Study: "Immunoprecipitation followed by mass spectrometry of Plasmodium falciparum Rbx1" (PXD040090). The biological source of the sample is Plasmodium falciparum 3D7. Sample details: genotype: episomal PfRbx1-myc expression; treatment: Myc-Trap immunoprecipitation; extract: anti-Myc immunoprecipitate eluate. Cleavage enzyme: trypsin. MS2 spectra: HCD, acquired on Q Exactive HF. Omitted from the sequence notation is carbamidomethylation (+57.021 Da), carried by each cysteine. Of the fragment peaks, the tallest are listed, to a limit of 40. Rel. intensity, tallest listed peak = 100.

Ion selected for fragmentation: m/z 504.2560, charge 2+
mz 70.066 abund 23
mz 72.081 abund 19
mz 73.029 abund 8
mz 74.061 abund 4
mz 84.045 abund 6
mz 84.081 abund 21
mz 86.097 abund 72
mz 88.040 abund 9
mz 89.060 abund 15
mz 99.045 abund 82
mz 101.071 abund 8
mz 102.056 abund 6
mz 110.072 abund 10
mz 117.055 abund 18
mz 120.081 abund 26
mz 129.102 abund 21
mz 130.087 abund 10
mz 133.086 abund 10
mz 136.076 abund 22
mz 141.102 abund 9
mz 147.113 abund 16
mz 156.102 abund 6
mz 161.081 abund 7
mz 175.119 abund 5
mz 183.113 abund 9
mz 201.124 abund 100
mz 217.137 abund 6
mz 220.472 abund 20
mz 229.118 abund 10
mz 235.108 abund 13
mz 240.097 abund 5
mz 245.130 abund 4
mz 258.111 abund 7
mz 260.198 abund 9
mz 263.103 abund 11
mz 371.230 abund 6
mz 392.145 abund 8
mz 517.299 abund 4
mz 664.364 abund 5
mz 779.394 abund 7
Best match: DLDFEQLK
Posterior probability: 99%
Modifications: none
Molecular formula: C45H70N10O16
Monoisotopic mass: 1006.4971 Da
Bonds covered: 5 of 7
Neutral mass: 1006.497 Da
Labelled peaks: 147.113 (y1), 260.198 (y2), 517.299 (y4), 664.364 (y5), 779.394 (y6), 229.118 (b2), 129.102 (y1-H2O), 130.087 (y1-NH3), 371.230 (y3-NH3), 88.040 (a1), 201.124 (a2), 235.108 (internal-DF-CO), 240.097 (internal-EQ-H2O), 258.111 (internal-EQ), 263.103 (internal-DF), 392.145 (internal-DFE), 84.045 (imm E-H2O), 84.081 (imm K-NH3), 86.097 (imm L/I), 101.071 (imm Q), 102.056 (imm E), 120.081 (imm F)